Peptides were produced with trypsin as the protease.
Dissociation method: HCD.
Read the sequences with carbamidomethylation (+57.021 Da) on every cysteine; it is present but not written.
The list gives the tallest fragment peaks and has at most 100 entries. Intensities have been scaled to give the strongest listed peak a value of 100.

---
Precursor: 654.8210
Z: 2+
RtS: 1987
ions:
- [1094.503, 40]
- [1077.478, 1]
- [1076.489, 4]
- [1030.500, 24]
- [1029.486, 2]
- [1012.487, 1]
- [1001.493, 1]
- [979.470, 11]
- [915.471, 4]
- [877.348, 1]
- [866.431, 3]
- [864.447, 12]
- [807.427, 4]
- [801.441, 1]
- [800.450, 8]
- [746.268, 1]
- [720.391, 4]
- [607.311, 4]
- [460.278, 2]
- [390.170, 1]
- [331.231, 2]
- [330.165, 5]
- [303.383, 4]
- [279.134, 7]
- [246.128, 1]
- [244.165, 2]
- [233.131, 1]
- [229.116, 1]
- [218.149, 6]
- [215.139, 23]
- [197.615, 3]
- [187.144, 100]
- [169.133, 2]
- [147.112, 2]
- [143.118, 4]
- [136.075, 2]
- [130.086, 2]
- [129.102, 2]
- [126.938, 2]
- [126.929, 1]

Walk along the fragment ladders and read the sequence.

Precursor record: m/z 654.8210 | charge 2+ | neutral mass 1307.627 Da.

y series from the C-terminal end, starting value H2O + H+ (19.018):
y1 147.112: +128.094 = K
y2 218.149: +71.037 = A
y3 331.231: +113.082 = L/I
y4 460.278: +129.047 = E
y5 607.311: +147.033 = M(+15.99)
y6 720.391: +113.080 = L/I
y7 807.427: +87.036 = S
y8 864.447: +57.020 = G
y9 979.470: +115.023 = D
y10 1094.503: +115.033 = D
The last y ion falls 214.13 short of MH+, which corresponds to possibly L/I + T

b ladder, starting at 1.007 for a proton, read from the N-terminus:
b2 215.139: +214.132 = possibly L/I + T
b3 330.165: +115.026 = D

What the steps support is {214.132}DDGSLM[Oxidation]ELAK; they leave the rest open. L = Leu or Ile.

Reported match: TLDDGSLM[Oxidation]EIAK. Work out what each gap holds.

TL weighs 214.132, for the gap of 214.132.
Its calculated mass is 1307.628 Da, and the precursor gives 1307.627.

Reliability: 99%
Identified fragments:
* 129.102 = y1-H2O
* 130.086 = y1-NH3
* 147.112 = y1
* 187.144 = a2
* 215.139 = b2
* 218.149 = y2
* 229.116 = internal LD
* 330.165 = b3
* 331.231 = y3
* 390.170 = internal LM[Oxidation]E
* 460.278 = y4
* 607.311 = y5
* 720.391 = y6
* 800.450 = y8-CH4SO
* 807.427 = y7
* 864.447 = y8
* 915.471 = y9-CH4SO
* 979.470 = y9
* 1030.500 = y10-CH4SO
* 1076.489 = y10-H2O
* 1077.478 = y10-NH3
* 1094.503 = y10